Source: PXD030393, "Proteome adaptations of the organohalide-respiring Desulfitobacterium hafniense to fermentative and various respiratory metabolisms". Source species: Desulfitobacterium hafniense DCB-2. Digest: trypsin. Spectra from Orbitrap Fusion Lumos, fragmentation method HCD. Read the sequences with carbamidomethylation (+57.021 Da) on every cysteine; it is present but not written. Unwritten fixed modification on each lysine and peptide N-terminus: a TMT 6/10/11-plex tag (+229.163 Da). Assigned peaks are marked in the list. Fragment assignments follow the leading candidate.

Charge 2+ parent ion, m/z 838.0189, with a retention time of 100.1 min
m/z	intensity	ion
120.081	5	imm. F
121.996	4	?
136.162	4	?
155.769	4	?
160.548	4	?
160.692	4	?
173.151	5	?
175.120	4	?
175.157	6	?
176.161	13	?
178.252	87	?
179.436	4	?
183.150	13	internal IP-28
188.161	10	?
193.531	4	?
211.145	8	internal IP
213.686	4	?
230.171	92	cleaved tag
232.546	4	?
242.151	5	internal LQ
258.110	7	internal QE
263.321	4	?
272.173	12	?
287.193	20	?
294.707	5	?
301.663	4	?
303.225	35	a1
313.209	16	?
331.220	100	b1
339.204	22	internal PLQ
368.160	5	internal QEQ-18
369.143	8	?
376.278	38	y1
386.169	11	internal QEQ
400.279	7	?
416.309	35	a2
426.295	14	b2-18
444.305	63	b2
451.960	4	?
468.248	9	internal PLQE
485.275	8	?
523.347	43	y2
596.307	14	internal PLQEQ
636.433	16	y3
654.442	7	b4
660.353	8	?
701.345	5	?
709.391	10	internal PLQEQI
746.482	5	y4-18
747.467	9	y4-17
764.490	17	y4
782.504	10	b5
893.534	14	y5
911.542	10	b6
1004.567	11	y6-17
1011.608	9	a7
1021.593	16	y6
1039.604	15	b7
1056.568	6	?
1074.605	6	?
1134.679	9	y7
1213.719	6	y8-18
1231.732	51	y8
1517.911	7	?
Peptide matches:
* TIPLQEQIFK, 99%
Error: +6.6 ppm
Intensity explained: 72%
Backbone bonds with an ion: 9 of 9
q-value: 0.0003
Protein: 3'-5' exonuclease DinG (dinG, B8FZZ1)
Location: 311-320
Peptide ends: one end was not made by the enzyme